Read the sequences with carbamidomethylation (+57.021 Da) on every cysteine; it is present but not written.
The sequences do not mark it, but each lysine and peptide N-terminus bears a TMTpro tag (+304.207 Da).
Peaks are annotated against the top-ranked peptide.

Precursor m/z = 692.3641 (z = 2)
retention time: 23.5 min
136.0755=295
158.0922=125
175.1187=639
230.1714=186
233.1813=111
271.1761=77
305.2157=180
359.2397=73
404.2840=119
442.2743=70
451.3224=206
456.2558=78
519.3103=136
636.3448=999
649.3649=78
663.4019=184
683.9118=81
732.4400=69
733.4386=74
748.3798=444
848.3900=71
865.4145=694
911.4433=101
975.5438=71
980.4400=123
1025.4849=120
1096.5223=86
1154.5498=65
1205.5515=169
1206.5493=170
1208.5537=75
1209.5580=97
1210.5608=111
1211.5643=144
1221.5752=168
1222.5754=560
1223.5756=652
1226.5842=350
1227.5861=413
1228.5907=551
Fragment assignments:
y5	636.3448
y7	865.4145
y1	175.1187
b4	748.3798
imm Y	136.0755
intact tag	305.2157
b2	519.3103
y1-NH3	158.0922
y8	980.4400
b6	1025.4849
b1	404.2840
b5	911.4433
b7	1096.5223
y4-NH3	456.2558
y2-NH3	271.1761
y3	359.2397
y7-NH3	848.3900
Best hit: VDNDYNALR - secure, 99%
Mods: only the fixed ones
Share of listed intensity explained: 48%
Backbone bonds with an ion: 7 of 8
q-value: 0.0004
Observed mass: 1382.714 Da
Order taken from the database: N3-D4

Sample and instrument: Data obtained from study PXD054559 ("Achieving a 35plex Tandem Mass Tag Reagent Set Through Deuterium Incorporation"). Source organism: Homo sapiens. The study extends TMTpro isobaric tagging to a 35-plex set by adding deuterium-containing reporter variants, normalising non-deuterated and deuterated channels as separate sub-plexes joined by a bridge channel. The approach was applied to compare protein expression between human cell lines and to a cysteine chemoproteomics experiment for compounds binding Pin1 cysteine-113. Recorded for this sample: material: cells. Peptides were generated by digestion with trypsin. These are HCD spectra.